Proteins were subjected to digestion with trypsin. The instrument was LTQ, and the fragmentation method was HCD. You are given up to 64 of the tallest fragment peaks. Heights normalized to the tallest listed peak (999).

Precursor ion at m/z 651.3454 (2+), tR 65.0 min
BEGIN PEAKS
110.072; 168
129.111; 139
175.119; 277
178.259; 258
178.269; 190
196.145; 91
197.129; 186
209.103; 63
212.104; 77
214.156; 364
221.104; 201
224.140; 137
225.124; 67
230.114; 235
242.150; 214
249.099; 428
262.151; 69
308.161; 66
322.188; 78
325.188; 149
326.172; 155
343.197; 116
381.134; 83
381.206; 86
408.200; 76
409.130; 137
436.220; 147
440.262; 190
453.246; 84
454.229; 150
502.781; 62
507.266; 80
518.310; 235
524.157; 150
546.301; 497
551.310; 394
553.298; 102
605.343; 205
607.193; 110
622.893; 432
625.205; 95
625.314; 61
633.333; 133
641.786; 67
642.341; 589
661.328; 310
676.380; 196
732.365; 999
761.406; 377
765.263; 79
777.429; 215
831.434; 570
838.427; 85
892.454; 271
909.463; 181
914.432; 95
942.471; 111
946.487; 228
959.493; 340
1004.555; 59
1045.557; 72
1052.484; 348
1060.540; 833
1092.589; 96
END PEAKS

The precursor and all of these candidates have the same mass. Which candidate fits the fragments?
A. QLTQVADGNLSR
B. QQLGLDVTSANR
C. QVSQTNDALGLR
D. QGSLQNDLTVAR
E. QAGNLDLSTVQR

Answer A: QLTQVADGNLSR. For the b and y ions, the match counts are 10 for A, 3 for B, 1 for C, 1 for D and 2 for E.

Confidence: near certain
Labelled peaks: 175.12 is y1, 262.15 is y2, 546.30 is y5, 661.33 is y6, 732.37 is y7, 831.43 is y8, 959.49 is y9, 1060.54 is y10, 242.15 is b2, 343.20 is b3, 942.47 is y9-17, 224.14 is b2-18, 225.12 is b2-17, 325.19 is b3-18, 326.17 is b3-17, 453.25 is b4-18, 454.23 is b4-17, 553.30 is b5-17, 214.16 is a2, 642.34 is parent-18^2+, 212.10 is internal TQ-18, 230.11 is internal TQ
Further peaks fit a co-eluting peptide: AAGHAVISMAVGQPSHPAPR (3+, m/z 652.01): 408.20 is b5, 440.26 is y4, 507.27 is b6, 761.41 is y7, 838.43 is b9, 909.46 is b10, 946.49 is y9, 1045.56 is y10